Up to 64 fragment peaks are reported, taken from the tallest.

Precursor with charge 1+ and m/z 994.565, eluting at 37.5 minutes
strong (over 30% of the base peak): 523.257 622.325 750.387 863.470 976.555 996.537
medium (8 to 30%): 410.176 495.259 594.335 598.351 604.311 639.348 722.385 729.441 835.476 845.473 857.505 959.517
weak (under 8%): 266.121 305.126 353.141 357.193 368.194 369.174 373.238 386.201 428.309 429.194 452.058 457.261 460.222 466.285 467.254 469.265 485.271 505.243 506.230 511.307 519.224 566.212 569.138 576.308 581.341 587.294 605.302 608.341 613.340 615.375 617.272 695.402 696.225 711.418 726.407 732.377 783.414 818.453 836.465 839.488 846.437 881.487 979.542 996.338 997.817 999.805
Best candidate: HQSGIVQLL (prob. 99%)
Monoisotopic mass: 993.5607 Da
Share of listed intensity explained: 68%
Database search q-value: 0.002
Protein: Angio-associated migratory cell protein (AAMP, Q13685)
Location: 357-365
Species: Homo sapiens
Measured neutral mass: 993.558 Da
Stretches of unproven order: S3-G4
Matched peaks:
| m/z | ion |
|---|---|
| 266.121 | b2 |
| 373.238 | y3 |
| 386.201 | internal-QSGI |
| 410.176 | b4 |
| 495.259 | a5 |
| 505.243 | b5-H2O |
| 506.230 | b5-NH3 |
| 523.257 | b5 |
| 594.335 | a6 |
| 604.311 | b6-H2O |
| 605.302 | b6-NH3 |
| 622.325 | b6 |
| 711.418 | y7-H2O |
| 722.385 | a7 |
| 729.441 | y7 |
| 732.377 | b7-H2O |
| 750.387 | b7 |
| 835.476 | a8 |
| 836.465 | a8 13C |
| 839.488 | y8-H2O |
| 845.473 | b8-H2O |
| 846.437 | b8-NH3 |
| 857.505 | y8 |
| 863.470 | b8 |
| 976.555 | p-H2O |

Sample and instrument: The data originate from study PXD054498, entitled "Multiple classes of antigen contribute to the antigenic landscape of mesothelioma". Material from Homo sapiens was analysed. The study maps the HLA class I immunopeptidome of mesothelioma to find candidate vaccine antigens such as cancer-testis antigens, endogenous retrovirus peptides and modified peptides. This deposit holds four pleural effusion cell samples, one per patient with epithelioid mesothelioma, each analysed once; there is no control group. Conditions of this sample: material: pleural effusion cells; clinical group: epithelioid malignant pleural mesothelioma; extract: HLA class I peptides (W6/32 immunoprecipitation). Keep in mind that nobody digested this sample with a protease before measuring it. What were the spectra measured on? Bruker Daltonics timsTOF series.